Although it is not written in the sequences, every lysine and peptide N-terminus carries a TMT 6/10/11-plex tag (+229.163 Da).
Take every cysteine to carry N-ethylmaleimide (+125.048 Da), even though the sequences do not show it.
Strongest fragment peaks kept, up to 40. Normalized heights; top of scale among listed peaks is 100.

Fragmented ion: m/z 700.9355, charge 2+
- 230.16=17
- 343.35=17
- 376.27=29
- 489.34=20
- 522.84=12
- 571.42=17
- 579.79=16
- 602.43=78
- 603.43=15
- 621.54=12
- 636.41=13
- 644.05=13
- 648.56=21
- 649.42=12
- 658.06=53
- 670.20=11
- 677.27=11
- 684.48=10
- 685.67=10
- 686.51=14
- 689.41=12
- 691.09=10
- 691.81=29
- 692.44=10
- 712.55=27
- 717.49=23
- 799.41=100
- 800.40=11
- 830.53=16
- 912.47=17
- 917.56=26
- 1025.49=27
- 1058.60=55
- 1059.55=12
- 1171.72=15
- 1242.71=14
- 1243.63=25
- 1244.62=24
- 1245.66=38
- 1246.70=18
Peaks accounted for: 376.27 -> y1+, 489.34 -> y2+, 602.43 -> y3+, 717.49 -> y4+, 830.53 -> y5+, 1058.60 -> y6+, 343.35 -> b1+, 571.42 -> b2+, 684.48 -> b3+, 799.41 -> b4+, 912.47 -> b5+, 1025.49 -> b6+, 691.81 -> p-H2O++, 603.43 -> y3+ isotope, 800.40 -> b4+ isotope, 1059.55 -> y6+ isotope
ID: ICLDILK
Match probability: 90%
Alternatives: LCLDLLK (5%)
Leucine and isoleucine cannot be told apart here.
Monoisotopic mass: 1399.8515 Da | Error: +3.6 ppm | Explained intensity: 52% | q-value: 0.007 | Precursor neutral mass: 1399.856 Da | Order not fixed by the main ion series: none

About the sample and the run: In terms of species, the sample is from Mus musculus. The study developed a mass spectrometric method to detect selenium incorporated into proteins in place of sulfur, focusing on thermogenic adipose tissue in mice. It examined facultative selenocysteine incorporation at cysteine sites such as UCP1 C253 and the effect of dietary selenium supplementation. For digestion, trypsin was used. Acquisition details: instrument LTQ Orbitrap Velos, fragmentation CID. Expect fragment mass errors of up to 0.5 m/z.